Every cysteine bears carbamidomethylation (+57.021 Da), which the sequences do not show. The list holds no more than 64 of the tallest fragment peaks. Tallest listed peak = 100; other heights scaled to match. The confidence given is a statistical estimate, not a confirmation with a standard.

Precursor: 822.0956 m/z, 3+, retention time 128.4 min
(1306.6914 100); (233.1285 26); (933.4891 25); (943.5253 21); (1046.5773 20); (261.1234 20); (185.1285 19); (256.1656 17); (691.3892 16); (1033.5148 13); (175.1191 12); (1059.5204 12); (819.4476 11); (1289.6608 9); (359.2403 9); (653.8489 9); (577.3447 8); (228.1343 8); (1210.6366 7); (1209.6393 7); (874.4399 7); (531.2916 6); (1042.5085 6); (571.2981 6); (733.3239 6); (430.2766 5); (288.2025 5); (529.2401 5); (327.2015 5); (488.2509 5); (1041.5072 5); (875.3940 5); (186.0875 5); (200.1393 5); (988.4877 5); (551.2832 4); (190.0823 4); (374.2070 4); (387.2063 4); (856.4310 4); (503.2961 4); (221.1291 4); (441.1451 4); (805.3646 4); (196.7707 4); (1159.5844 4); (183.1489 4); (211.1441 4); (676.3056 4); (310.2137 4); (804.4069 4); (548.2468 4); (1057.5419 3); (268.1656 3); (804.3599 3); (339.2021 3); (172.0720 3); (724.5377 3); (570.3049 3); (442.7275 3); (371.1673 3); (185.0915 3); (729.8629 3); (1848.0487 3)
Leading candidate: ALAAGFGTNANAVPYLNQNFAALR [99%]
Mods: none
Formula: C111H170N32O32
Calculated monoisotopic mass: 2463.2659 Da
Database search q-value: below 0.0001
Residues the ladder does not order: A1-L2, G5-F6, G7-A10
Ion assignments: 175.1191 (y1+), 288.2025 (y2+), 359.2403 (y3+), 430.2766 (y4+), 577.3447 (y5+), 691.3892 (y6+), 819.4476 (y7+), 933.4891 (y8+), 1046.5773 (y9+), 1209.6393 (y10+), 1306.6914 (y11+), 653.8489 (y11++), 185.1285 (b2+), 256.1656 (b3+), 327.2015 (b4+), 531.2916 (b6+), 874.4399 (b10+), 988.4877 (b11+), 1059.5204 (b12+), 1289.6608 (y11-NH3+), 570.3049 (b7-H2O+), 856.4310 (b10-H2O+), 1041.5072 (b12-H2O+), 503.2961 (a6+), 186.0875 (int(NA)), 200.1393 (int(LN-CO)), 228.1343 (int(LN)), 233.1285 (int(PY-CO)), 261.1234 (int(PY)), 268.1656 (int(AVP)), 371.1673 (int(NANA)), 374.2070 (int(PYL)), 488.2509 (int(PYLN)), 1042.5085 (b12-H2O+ isotope), 1210.6366 (y10+ isotope)

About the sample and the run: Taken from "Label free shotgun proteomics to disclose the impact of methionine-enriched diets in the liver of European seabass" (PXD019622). Organism: Dicentrarchus labrax. Sample conditions: material: liver; time: 85 days of feeding. enzyme=trypsin. The instrument used was Q Exactive.